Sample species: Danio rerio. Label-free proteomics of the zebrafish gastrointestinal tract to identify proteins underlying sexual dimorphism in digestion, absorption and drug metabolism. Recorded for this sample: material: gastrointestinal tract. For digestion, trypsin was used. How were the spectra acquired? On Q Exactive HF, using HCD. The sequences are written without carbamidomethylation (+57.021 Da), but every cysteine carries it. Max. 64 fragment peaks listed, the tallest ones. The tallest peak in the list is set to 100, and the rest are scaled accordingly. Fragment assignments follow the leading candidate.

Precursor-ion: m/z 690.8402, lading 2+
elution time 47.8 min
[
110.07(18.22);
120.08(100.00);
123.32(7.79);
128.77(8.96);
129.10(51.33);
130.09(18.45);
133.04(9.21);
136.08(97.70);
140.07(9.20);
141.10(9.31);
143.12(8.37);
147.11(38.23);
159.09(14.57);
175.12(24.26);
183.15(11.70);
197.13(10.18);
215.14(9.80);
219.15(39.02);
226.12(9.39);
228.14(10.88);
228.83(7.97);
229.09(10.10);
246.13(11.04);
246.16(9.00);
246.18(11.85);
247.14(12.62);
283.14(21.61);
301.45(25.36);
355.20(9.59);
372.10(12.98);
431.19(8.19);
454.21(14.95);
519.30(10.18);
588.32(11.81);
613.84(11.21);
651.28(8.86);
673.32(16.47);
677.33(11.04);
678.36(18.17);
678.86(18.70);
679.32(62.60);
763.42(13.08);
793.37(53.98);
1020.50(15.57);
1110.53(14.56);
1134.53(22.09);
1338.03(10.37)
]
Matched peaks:
* 147.11 = y1 +K
* 454.21 = y3 +CF
* 679.32 = y5 +PQ
* 793.37 = y6 +N
* 1020.50 = y8 +NI
* 1134.53 = y9 +N
* 247.14 = b2 +VF
* 588.32 = b5 +NNI
* 129.10 = y1-H2O
* 130.09 = y1-NH3
* 219.15 = a2
* 226.12 = int. PQ
* 228.14 = int. NI
* 229.09 = int. NN
* 120.08 = F immonium
* 133.04 = C(cam) immonium
First choice: VFNNINPQCFK
Match confidence: very strong, 99%
Not ruled out: none in contention
PTMs: only the fixed ones | Calculated monoisotopic mass: 1379.6656 Da | Precursor error: +0.2 ppm | Intensity explained: 50% | Backbone bonds with an ion: 6 of 10 | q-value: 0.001 | Precursor neutral mass: 1379.666 Da | Order not shown by the fragments: V1-F2, N4-I5, P7-Q8, C9-F10